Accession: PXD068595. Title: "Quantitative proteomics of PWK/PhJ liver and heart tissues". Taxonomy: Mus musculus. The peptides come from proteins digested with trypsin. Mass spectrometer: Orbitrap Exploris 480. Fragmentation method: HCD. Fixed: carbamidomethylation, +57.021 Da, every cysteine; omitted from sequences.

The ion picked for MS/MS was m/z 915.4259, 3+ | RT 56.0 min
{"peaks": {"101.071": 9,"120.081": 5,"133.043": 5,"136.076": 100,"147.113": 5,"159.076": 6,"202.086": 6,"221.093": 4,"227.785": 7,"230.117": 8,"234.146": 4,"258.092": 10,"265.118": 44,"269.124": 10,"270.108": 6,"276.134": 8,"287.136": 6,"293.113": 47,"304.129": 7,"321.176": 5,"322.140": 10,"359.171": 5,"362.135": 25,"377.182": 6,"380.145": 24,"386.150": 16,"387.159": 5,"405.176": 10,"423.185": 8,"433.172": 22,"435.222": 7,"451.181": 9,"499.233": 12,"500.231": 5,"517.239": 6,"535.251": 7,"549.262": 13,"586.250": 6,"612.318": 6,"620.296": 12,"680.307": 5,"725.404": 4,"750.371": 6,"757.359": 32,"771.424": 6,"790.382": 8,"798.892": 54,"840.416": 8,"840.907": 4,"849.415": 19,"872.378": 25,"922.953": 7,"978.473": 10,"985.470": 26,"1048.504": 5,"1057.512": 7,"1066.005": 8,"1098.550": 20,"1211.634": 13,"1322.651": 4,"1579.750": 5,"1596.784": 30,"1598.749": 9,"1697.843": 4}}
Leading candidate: YESAYGTQFTPCQLLLDHANNSSK
Certainty: 99%
PTMs: only the fixed ones
Calculated mass: 2743.2548 Da
Explained intensity: 89%
Bonds covered: 19 of 23
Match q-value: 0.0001
Protein: Trifunctional enzyme subunit alpha, mitochondrial (Hadha, Q8BMS1)
Residues: 736-759
Residues whose order the peaks leave open: Y1-E2, G6-Q8, C12-Q13
Matched peaks: 136.08 = imm. Y, 798.89 = y14++, 293.11 = b2, 265.12 = a2, 757.36 = y7, 1596.78 = y14, 985.47 = y9, 362.14 = b3-H2O, 872.38 = y8, 380.15 = b3, 433.17 = b4-H2O, 1098.55 = y10, 849.42 = y15++, 386.15 = int PCQ, 549.26 = y5, 1211.63 = y11, 499.23 = int PCQL, 620.30 = y6, 269.12 = int GTQ-H2O, 258.09 = int PC, 322.14 = int SAY, 978.47 = y17-NH3++, 101.07 = imm. Q, 451.18 = b4, 790.38 = y14-NH3++, 1066.01 = y19++, 423.19 = a4, 840.42 = y15-H2O++, 276.13 = int QF, 435.22 = y4, 922.95 = y16++, 304.13 = int SAY-H2O, 1057.51 = y19-NH3++, 750.37 = y13++, 287.14 = int GTQ, 159.08 = int SA, 377.18 = int TQF, 612.32 = int PCQLL, 120.08 = imm. F, 321.18 = y3, 133.04 = imm. C(cam), 1579.75 = y14-NH3, 147.11 = y1, 359.17 = int TQF-H2O, 234.15 = y2, 840.91 = y15-NH3++, 221.09 = int YG, 1697.84 = y15, 725.40 = int PCQLLL, 1322.65 = y12-NH3